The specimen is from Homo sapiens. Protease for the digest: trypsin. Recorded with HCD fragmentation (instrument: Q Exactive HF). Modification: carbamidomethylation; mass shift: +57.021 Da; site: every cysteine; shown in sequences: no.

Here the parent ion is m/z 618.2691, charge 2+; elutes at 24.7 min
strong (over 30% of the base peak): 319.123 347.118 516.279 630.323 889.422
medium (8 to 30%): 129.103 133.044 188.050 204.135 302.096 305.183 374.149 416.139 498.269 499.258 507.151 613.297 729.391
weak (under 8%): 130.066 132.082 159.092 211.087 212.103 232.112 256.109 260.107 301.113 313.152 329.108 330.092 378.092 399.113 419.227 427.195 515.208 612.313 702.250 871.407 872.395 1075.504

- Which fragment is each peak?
  204.135 → y2
305.183 → y3
419.227 → y4
516.279 → y5
630.323 → y6
729.391 → y7
889.422 → y8
1075.504 → y9
347.118 → b2
507.151 → b3
129.103 → y1-18
498.269 → y5-18
499.258 → y5-17
612.313 → y6-18
613.297 → y6-17
871.407 → y8-18
872.395 → y8-17
329.108 → b2-18
702.250 → b5-18
133.044 → a1
319.123 → a2
212.103 → internal NP
232.112 → internal CV-28
260.107 → internal CV
313.152 → internal PNT
374.149 → internal CVN
427.195 → internal NPNT
159.092 → imm(W)

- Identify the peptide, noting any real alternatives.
  CWCVNPNTGK
Match probability: 0.99

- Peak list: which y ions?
  y2, y3, y4, y5, y6, y7, y8 and y9.

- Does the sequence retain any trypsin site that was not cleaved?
  Count: 0.

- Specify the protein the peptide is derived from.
  Insulin-like growth factor-binding protein 2 (IGFBP2, P18065), residues 283 to 292.

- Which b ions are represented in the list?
  b2 and b3.